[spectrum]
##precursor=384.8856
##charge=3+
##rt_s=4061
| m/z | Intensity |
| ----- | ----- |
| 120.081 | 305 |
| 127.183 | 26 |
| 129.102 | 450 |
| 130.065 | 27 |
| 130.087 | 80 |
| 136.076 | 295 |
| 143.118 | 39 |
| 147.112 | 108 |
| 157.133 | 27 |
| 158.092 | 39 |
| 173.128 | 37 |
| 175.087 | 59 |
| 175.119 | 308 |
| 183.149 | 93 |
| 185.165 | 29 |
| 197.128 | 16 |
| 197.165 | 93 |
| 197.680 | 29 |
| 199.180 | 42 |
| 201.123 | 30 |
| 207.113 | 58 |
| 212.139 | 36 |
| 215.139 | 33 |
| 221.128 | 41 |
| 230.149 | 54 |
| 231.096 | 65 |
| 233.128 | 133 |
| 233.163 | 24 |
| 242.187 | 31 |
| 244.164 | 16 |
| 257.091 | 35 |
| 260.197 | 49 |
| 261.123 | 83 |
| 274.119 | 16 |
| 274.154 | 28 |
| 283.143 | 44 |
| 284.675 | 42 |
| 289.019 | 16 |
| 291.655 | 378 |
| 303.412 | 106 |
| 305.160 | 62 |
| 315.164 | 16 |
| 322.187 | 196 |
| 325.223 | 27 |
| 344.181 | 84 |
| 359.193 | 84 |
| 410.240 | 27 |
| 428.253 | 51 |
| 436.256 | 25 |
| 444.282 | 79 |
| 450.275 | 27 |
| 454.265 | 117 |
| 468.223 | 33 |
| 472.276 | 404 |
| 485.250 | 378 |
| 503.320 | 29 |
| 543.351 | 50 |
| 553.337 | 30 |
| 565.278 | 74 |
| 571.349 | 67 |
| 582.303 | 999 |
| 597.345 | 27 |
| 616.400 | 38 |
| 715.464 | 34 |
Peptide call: KTELVPYFR - secure, 99%
Mods: none; Formula: C55H85N13O14; Theoretical neutral mass: 1151.6339 Da; Precursor error: +0.9 ppm; Backbone bonds with an ion: 7 of 8; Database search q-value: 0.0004; Order not shown by the fragments: K1-T2
Interpreted peaks: y_1 175.119, y_2 322.187, y_3 485.250, y_4 582.303, y_4²⁺ 291.655, b_2 230.149, b_3 359.193, b_4 472.276, b_5 571.349, y_1-NH3 158.092, y_2-NH3 305.160, y_3-NH3 468.223, y_4-NH3 565.278, y_4-NH3²⁺ 283.143, b_2-H2O 212.139, b_4-H2O 454.265, b_5-H2O 553.337, a_4 444.282, a_5 543.351, internal VP 197.128, internal TE 231.096, internal PY-CO 233.128, internal PY 261.123, internal TEL 344.181, imm(F) 120.081, imm(Y) 136.076

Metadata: Peptides were produced with trypsin as the protease. Peptide fragmentation: HCD.